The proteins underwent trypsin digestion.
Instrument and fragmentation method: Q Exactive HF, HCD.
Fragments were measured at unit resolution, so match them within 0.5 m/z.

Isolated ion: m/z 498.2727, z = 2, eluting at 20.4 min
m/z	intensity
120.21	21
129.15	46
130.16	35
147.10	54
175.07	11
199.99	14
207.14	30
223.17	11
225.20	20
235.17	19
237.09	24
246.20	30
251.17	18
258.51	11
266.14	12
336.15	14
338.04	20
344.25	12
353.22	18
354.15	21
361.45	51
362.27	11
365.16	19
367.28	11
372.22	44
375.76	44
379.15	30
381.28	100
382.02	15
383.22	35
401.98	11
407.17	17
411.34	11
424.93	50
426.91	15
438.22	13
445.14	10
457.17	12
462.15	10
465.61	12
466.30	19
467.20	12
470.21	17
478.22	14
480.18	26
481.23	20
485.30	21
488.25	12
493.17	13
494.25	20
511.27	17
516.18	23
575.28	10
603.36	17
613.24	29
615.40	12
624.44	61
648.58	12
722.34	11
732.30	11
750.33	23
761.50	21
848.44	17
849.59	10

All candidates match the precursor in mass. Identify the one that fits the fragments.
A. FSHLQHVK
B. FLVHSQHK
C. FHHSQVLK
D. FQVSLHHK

It's A: FSHLQHVK. Matched b and y ion counts: 15 for A, 4 for B, 4 for C and 6 for D.

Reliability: confident, 99%
Peak annotations: y(6) 2+ 381.28; y(5) 624.44; y(1) 147.10; y(7) 2+ 424.93; y(1)-H2O 129.15; b(3) 372.22; b(6) 2+ 375.76; y(3) 383.22; y(2) 246.20; a(2) 207.14; b(5) 613.24; b(6) 750.33; y(6) 761.50; b(3)-H2O 354.15; b(4) 485.30; y(4)-NH3 494.25; b(2) 235.17; y(7) 848.44; y(4) 511.27; a(3) 344.25; y(7) iso1 849.59